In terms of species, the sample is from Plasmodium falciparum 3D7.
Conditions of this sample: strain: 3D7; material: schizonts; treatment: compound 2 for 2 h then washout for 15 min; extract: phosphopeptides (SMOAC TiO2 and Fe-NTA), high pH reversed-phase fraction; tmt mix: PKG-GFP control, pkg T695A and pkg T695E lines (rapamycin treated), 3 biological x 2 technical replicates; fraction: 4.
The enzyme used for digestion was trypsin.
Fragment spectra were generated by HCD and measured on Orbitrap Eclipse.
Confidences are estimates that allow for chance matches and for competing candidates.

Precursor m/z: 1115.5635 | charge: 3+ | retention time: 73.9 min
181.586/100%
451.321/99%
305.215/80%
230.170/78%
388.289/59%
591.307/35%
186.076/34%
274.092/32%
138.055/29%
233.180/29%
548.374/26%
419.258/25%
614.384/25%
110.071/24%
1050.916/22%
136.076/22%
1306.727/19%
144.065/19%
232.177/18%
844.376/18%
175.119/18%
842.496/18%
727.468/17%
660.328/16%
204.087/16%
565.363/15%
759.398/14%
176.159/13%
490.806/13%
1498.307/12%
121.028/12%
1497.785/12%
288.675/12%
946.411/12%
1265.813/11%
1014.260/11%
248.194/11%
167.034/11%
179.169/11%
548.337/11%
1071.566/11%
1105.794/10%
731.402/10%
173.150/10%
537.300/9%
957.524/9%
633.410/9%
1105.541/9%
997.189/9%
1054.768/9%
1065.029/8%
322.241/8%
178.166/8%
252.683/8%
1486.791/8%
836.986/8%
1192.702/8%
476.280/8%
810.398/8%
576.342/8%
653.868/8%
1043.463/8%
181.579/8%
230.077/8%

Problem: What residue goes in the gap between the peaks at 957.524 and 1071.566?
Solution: A difference of 114.042 is observed; it matches asparagine (N), residue mass 114.043.

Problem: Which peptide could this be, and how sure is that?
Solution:
#1 (+304.21)-NGDS(+79.97)VK(+304.21)NGDS(+79.97)VK(+304.21)NDDIYK(+304.21) | fairly high

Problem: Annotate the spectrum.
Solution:
- imm Y, 136.076
- intact tag, 305.215
- b(1), 419.258
- y(1), 451.321
- b(2), 476.280
- b(3), 591.307
- y(2), 614.384
- b(4)-H3PO4, 660.328
- y(3), 727.468
- b(5)-H3PO4, 759.398
- y(4), 842.496
- y(5), 957.524
- y(6), 1071.566